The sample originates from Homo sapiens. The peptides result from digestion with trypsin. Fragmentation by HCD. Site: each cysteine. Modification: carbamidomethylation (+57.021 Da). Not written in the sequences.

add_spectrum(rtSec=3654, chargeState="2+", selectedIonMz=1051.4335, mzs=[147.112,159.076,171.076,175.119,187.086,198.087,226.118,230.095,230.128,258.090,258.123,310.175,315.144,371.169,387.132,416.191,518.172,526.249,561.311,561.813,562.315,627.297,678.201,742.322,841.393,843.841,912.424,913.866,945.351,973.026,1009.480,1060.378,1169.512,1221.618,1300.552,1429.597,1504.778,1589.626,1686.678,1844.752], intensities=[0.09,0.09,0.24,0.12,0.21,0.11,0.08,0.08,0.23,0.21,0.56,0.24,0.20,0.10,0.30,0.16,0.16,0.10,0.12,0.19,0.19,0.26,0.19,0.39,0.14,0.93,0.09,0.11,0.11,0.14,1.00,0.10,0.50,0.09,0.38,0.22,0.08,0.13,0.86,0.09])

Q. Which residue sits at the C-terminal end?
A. It is lysine (K).

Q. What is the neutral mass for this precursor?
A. 2100.852 Da, which is the difference m/z − 1.00728 multiplied by 2.

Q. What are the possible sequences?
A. AWGTPCEMCPAVN[+0.9840]TSEYK (0.99)

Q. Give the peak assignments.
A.
y9	1009.480
y14++	843.841
y14	1686.678
b2	258.123
y10	1169.512
y6	742.322
y11	1300.552
internal PCE	387.132
y5	627.297
y2	310.175
a2	230.128
y12	1429.597
internal PC	258.090
b3	315.144
internal PCEMC	678.201
internal PCEM	518.172
b4	416.191
y7	841.393
y13	1589.626
y16-H2O++	913.866
y4	526.249
y1	147.112
internal GT	159.076
y16	1844.752
y8	912.424
internal PC-CO	230.095

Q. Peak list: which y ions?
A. y1, y2, y4, y5, y6, y7, y8, y9, y10, y11, y12, y13, y14 and y16.

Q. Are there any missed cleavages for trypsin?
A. Missed sites: 0.